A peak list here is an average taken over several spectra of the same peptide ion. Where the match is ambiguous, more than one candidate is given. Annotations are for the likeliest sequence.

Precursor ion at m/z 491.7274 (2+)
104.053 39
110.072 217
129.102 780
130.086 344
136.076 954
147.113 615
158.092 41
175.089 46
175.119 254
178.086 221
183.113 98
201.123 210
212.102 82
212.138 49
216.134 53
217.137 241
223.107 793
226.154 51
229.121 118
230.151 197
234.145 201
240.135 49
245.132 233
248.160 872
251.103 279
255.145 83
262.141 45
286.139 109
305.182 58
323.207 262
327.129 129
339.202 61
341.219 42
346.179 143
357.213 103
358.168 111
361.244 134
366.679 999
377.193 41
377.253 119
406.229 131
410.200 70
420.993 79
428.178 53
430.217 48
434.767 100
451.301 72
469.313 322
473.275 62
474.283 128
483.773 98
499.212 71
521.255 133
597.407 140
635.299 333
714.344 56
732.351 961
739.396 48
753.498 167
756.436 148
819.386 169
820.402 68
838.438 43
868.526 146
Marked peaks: [(129.102, "y(1)-H2O"), (130.086, "y(1)-NH3"), (136.076, "immonium Y"), (147.113, "y(1)"), (212.102, "internal-PN"), (216.134, "y(2)-H2O"), (223.107, "a(2)"), (234.145, "y(2)"), (251.103, "b(2)"), (305.182, "y(3)"), (327.129, "internal-PND"), (358.168, "y(7)-NH3++"), (366.679, "y(7)++"), (406.229, "y(4)"), (410.200, "y(8)++"), (428.178, "internal-PNDT"), (499.212, "internal-PNDTA"), (521.255, "y(5)"), (635.299, "y(6)"), (714.344, "y(7)-H2O"), (732.351, "y(7)"), (819.386, "y(8)"), (820.402, "y(8) M+1")]
Likeliest peptide: YSPNDTASK
Confidence: 0.99
Modified residues: none
Molecular formula: C41H63N11O17
Intensity explained: 57%

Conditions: Organism: Escherichia coli. For these spectra the fragmentation method was HCD.